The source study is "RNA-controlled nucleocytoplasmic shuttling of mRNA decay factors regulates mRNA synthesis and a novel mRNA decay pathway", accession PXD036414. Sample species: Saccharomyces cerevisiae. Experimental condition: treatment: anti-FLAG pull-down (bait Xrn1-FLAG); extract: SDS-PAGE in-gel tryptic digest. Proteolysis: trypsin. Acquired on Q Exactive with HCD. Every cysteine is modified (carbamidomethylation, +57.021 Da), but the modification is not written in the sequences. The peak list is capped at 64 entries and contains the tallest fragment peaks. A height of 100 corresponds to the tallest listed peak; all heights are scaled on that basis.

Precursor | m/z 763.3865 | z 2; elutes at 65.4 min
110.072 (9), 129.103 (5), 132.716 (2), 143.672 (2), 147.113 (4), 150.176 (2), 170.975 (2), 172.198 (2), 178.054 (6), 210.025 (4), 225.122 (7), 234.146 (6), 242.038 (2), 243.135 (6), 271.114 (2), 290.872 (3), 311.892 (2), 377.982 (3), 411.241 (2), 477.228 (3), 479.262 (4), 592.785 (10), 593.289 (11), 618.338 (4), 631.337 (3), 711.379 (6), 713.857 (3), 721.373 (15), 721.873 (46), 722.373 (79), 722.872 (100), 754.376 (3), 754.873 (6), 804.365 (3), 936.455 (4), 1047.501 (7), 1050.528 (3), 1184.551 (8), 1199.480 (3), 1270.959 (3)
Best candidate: (ac)-SLVHNQTNLNESK
ID confidence: 99%
Runners-up: none
Mods: acetylation on the N-terminus
Formula: C63H104N20O24
Cleavages seen: 8 of 12
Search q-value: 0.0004
Taxon: Saccharomyces cerevisiae
Precursor neutral mass: 1524.758 Da
Peaks accounted for:
  721.373 b(6)
  593.289 y(10) 2+ iso1
  592.785 y(10) 2+
  110.072 imm H
  1184.551 y(10)
  225.122 b(2)-H2O
  1047.501 y(9)
  243.135 b(2)
  234.146 y(2)
  754.873 prec-NH3 2+
  129.103 y(1)-H2O
  479.262 b(4)
  936.455 b(8)
  147.113 y(1)
  754.376 prec-H2O 2+
  477.228 y(4)